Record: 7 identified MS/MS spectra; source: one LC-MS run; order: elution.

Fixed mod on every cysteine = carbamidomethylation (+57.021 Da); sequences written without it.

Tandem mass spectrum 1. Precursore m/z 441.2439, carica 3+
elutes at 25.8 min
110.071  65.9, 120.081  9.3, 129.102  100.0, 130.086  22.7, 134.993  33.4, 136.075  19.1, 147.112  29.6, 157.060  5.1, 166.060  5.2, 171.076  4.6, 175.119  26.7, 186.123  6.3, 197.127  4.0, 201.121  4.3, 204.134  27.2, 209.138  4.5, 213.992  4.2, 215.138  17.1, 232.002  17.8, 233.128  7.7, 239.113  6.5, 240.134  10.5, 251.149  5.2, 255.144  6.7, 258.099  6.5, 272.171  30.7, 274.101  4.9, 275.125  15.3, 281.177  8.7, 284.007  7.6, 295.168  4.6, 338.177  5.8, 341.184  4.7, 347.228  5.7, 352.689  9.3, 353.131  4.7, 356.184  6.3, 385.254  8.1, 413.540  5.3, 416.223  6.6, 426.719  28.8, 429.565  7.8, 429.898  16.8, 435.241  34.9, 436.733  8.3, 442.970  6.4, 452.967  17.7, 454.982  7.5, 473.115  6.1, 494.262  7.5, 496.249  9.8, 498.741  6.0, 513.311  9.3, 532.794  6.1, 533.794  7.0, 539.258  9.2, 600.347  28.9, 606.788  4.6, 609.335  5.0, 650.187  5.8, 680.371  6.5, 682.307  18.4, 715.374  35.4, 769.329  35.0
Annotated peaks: 175.119 is y1 | 272.171 is y2 | 385.254 is y3 | 513.311 is y4 | 600.347 is y5 | 715.374 is y6 | 426.719 is y7(2+) | 532.794 is y9(2+) | 255.144 is y2-17 | 240.134 is b2-18 | 352.689 is b6-18(2+) | 435.241 is prec-18(3+) | 110.071 is imm. H
Peptide call: (+42.01)-SKVLHDSQIPR
Match confidence: 99%
Intensity explained: 33%
Observed mass: 1320.710 Da
Stretches of unproven order: S1-K2, V3-L4

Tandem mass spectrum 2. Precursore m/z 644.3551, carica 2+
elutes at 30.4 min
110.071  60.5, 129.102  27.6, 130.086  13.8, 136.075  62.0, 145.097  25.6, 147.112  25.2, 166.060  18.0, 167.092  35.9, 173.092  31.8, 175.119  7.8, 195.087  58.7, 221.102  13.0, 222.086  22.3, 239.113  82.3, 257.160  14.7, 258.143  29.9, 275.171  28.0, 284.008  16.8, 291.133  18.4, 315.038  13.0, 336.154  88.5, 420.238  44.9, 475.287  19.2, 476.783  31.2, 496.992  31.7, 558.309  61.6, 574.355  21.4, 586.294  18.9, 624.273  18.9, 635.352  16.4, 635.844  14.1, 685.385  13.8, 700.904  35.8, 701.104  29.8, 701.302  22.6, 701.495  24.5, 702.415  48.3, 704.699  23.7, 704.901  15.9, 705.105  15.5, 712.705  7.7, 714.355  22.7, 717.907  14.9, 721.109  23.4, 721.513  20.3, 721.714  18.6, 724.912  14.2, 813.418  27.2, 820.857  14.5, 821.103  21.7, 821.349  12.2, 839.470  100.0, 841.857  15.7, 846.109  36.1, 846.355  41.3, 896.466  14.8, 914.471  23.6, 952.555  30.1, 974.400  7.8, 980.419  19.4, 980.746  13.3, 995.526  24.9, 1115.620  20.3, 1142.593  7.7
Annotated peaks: 147.112 is y1 | 275.171 is y2 | 475.287 is y4 | 574.355 is y5 | 702.415 is y6 | 839.470 is y7 | 420.238 is y7(2+) | 952.555 is y8 | 476.783 is y8(2+) | 1115.620 is y9 | 558.309 is y9(2+) | 173.092 is b2 | 336.154 is b3 | 586.294 is b5 | 714.355 is b6 | 813.418 is b7 | 914.471 is b8 | 129.102 is y1-18 | 130.086 is y1-17 | 257.160 is y2-18 | 258.143 is y2-17 | 685.385 is y6-17 | 896.466 is b8-18 | 995.526 is b9-18 | 145.097 is a2 | 635.352 is prec-18(2+) | 635.844 is prec-17(2+) | 110.071 is imm. H | 136.075 is imm. Y
Peptide call: TAYIHQVTVQK
Match confidence: 99%
Intensity explained: 55%
Observed mass: 1286.696 Da
Stretches of unproven order: T1-A2

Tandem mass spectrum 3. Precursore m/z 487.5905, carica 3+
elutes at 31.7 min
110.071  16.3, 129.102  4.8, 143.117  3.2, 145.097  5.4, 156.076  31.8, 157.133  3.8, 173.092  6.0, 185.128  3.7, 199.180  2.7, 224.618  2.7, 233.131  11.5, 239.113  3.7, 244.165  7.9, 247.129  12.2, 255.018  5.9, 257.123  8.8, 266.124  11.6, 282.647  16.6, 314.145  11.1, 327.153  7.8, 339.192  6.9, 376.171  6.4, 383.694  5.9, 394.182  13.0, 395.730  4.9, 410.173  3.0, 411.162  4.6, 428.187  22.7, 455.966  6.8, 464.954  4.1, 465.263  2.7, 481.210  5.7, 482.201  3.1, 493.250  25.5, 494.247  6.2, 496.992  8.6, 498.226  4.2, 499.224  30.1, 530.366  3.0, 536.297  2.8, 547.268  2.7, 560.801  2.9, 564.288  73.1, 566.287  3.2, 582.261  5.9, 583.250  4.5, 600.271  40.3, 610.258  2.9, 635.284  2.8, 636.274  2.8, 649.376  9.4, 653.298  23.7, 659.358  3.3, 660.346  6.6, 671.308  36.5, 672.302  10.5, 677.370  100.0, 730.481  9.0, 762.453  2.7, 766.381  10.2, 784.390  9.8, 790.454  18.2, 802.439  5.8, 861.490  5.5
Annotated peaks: 156.076 is y1 | 257.123 is y2 | 314.145 is y3 | 428.187 is y4 | 499.224 is y5 | 600.271 is y6 | 671.308 is y7 | 784.390 is y8 | 266.124 is b2 | 394.182 is b3 | 493.250 is b4 | 247.129 is b4(2+) | 564.288 is b5 | 282.647 is b5(2+) | 677.370 is b6 | 339.192 is b6(2+) | 790.454 is b7 | 395.730 is b7(2+) | 861.490 is b8 | 239.113 is y2-18 | 410.173 is y4-18 | 411.162 is y4-17 | 481.210 is y5-18 | 482.201 is y5-17 | 582.261 is y6-18 | 583.250 is y6-17 | 653.298 is y7-18 | 327.153 is y7-18(2+) | 766.381 is y8-18 | 383.694 is y8-18(2+) | 376.171 is b3-18 | 659.358 is b6-18 | 660.346 is b6-17 | 649.376 is a6 | 145.097 is internal AT-28 | 157.133 is internal AL-28 | 173.092 is internal AT | 185.128 is internal AL | 110.071 is imm. H
Peptide call: HQQVALLATANGTH
Match confidence: 99%
Intensity explained: 83%
Observed mass: 1459.750 Da
Stretches of unproven order: H1-Q2

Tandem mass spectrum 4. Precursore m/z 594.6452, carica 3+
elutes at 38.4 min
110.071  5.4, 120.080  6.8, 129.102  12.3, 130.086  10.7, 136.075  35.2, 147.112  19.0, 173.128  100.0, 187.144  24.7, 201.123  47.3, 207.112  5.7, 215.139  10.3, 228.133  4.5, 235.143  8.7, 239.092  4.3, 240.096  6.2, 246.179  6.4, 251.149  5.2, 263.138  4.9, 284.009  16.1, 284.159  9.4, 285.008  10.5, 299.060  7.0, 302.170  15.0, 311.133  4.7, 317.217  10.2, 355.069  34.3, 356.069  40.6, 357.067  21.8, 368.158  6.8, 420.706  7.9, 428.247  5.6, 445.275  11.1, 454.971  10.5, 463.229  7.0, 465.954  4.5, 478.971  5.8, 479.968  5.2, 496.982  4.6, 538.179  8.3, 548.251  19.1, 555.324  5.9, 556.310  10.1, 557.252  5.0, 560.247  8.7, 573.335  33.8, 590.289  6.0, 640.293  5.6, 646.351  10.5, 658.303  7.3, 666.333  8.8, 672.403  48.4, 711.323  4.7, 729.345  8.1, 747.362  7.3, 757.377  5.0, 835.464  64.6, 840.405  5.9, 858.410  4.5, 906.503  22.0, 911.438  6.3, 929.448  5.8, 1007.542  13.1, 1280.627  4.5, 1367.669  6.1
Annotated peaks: 147.112 is y1 | 246.179 is y2 | 317.217 is y3 | 445.275 is y4 | 573.335 is y5 | 672.403 is y6 | 835.464 is y7 | 906.503 is y8 | 1007.542 is y9 | 1367.669 is y13 | 201.123 is b2 | 302.170 is b3 | 129.102 is y1-18 | 130.086 is y1-17 | 428.247 is y4-17 | 556.310 is y5-17 | 284.159 is b3-18 | 757.377 is b8-18 | 858.410 is b9-18 | 929.448 is b10-18 | 173.128 is a2 | 187.144 is internal TL-28 | 215.139 is internal TL | 228.133 is internal VQ | 235.143 is internal YV-28 | 263.138 is internal YV | 136.075 is imm. Y
Peptide call: TVTLSDGTTAYVQQAVK
Match confidence: 99%
Intensity explained: 62%
Observed mass: 1780.914 Da
Stretches of unproven order: T1-V2, S5-T8

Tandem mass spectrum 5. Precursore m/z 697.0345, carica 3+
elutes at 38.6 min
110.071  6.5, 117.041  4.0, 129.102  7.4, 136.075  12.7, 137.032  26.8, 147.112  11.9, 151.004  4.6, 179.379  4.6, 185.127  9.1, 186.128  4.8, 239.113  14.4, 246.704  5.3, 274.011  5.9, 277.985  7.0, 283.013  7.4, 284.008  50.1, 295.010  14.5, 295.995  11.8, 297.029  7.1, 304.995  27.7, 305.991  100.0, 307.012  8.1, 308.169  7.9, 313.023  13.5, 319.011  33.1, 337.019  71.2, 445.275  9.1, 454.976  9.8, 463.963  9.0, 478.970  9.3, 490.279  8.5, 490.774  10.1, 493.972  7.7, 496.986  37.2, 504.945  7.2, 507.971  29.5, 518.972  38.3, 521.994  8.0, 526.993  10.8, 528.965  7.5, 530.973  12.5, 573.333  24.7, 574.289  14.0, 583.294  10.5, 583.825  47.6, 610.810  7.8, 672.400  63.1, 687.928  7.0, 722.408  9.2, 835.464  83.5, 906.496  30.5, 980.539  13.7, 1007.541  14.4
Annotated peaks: 147.112 is y1 | 445.275 is y4 | 573.333 is y5 | 672.400 is y6 | 835.464 is y7 | 906.496 is y8 | 1007.541 is y9 | 308.169 is b3 | 722.408 is b7 | 129.102 is y1-18 | 490.279 is b5-18 | 583.294 is b12-18(2+) | 110.071 is imm. H | 136.075 is imm. Y
Peptide call: GLHTVTLSDGTTAYVQQAVK
Match confidence: 90%
Intensity explained: 29%
Observed mass: 2088.082 Da
Stretches of unproven order: G1-H3, T4-L7, S8-T11, Q17-V19

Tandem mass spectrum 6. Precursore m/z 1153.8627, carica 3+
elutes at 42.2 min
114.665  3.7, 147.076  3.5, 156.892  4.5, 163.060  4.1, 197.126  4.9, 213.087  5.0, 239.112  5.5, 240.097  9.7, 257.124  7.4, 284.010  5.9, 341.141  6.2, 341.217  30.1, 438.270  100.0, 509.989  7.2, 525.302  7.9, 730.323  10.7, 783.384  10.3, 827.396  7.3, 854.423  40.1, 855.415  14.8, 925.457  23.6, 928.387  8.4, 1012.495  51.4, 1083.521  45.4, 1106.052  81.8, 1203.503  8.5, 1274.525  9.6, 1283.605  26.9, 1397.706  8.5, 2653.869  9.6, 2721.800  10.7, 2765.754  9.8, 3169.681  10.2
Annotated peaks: 341.217 is y3 | 438.270 is y4 | 525.302 is y5 | 783.384 is y7 | 854.423 is y8 | 925.457 is y9 | 1012.495 is y10 | 1083.521 is y11 | 1283.605 is y13 | 730.323 is b7 | 1203.503 is b11 | 1274.525 is b12 | 928.387 is b9-18 | 257.124 is internal QQ
Peptide call: GELEATEESEQALYEQQQLEAASAAEESPPPK
Match confidence: 90%
Intensity explained: 64%
Observed mass: 3458.566 Da
Stretches of unproven order: G1-E7, E8-Q11, L13-L19, E20-A21, P30-K32

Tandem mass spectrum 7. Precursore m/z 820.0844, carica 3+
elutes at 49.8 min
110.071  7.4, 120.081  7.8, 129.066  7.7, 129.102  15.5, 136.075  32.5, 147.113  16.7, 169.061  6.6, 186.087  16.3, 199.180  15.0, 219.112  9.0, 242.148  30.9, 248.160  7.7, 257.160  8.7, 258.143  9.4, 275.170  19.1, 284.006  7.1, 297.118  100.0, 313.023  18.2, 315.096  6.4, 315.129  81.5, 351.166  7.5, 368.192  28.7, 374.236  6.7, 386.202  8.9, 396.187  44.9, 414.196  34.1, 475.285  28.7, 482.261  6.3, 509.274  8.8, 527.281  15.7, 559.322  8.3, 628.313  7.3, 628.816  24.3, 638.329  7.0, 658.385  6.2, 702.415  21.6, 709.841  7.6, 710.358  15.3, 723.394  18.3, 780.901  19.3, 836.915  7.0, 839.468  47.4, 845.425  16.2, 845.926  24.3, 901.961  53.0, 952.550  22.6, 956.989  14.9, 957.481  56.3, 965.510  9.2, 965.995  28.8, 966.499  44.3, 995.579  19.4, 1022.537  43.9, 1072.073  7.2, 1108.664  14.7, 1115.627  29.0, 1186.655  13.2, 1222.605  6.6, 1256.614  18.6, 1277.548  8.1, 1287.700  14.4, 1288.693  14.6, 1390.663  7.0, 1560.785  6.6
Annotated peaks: 147.113 is y1 | 275.170 is y2 | 374.236 is y3 | 475.285 is y4 | 702.415 is y6 | 839.468 is y7 | 952.550 is y8 | 1115.627 is y9 | 1186.655 is y10 | 1287.700 is y11 | 723.394 is y13(2+) | 1560.785 is y14 | 780.901 is y14(2+) | 845.425 is y15(2+) | 901.961 is y16(2+) | 965.995 is y17(2+) | 1022.537 is y18(2+) | 1072.073 is y19(2+) | 315.129 is b3 | 414.196 is b4 | 527.281 is b5 | 129.102 is y1-18 | 257.160 is y2-18 | 258.143 is y2-17 | 836.915 is y15-17(2+) | 956.989 is y17-18(2+) | 957.481 is y17-17(2+) | 169.061 is b2-18 | 297.118 is b3-18 | 396.187 is b4-18 | 509.274 is b5-18 | 386.202 is a4 | 186.087 is internal GQ | 242.148 is internal IQ | 110.071 is imm. H | 136.075 is imm. Y | 845.926 is y15(2+)+i | 966.499 is y17(2+)+i | 1288.693 is y11+i
Peptide call: EGQVIQLEDGTTAYIHQVTVQK with an M+1 precursor
Match confidence: 90%
Intensity explained: 78%
Observed mass: 2457.231 Da (M+1 peak)
Stretches of unproven order: E1-Q3, G10-T11, Q17-V18

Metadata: organism=Homo sapiens. Method used for fragmentation: HCD.